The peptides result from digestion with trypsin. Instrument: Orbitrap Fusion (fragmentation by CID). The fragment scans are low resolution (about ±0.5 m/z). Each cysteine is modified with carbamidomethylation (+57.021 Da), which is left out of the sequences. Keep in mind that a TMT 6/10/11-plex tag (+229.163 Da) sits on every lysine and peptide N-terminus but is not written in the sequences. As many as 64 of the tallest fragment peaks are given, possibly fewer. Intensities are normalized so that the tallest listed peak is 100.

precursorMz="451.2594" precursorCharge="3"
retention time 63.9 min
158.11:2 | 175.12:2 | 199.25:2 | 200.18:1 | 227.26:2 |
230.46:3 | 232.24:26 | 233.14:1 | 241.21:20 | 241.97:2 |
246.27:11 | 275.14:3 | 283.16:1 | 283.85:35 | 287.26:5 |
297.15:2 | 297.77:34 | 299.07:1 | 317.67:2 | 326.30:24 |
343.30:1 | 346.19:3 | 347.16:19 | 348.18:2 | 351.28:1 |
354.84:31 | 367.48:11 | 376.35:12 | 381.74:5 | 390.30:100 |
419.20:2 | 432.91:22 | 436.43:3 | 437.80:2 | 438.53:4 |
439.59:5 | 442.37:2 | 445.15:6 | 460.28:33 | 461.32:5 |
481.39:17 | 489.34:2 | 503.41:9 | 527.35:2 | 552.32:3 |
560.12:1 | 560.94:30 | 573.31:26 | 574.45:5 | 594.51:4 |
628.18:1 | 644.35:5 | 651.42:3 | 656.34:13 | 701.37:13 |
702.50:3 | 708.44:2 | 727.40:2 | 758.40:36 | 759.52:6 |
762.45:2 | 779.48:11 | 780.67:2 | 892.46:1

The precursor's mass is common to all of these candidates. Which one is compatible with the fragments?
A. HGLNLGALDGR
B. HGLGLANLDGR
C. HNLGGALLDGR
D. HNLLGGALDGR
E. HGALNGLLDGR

Best fit: C
Matching b and y ions: 13 for A, 14 for B, 26 for C, 15 for D and 13 for E.

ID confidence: 0.99
Peak annotations: 232.24 y(2), 241.21 b(2)++, 287.26 y(5)++, 297.77 b(3)++, 326.30 b(4)++, 347.16 y(3), 354.84 b(5)++, 390.30 b(6)++, 436.43 y(9)++, 460.28 y(4), 461.32 y(4) isotope, 481.39 b(2), 503.41 b(8)++, 560.94 b(9)++, 573.31 y(5), 574.45 y(5) isotope, 594.51 b(3), 644.35 y(6), 651.42 b(4), 701.37 y(7), 702.50 y(7) isotope, 708.44 b(5), 758.40 y(8), 759.52 y(8) isotope, 762.45 b(6)-NH3, 779.48 b(6), 780.67 b(6) isotope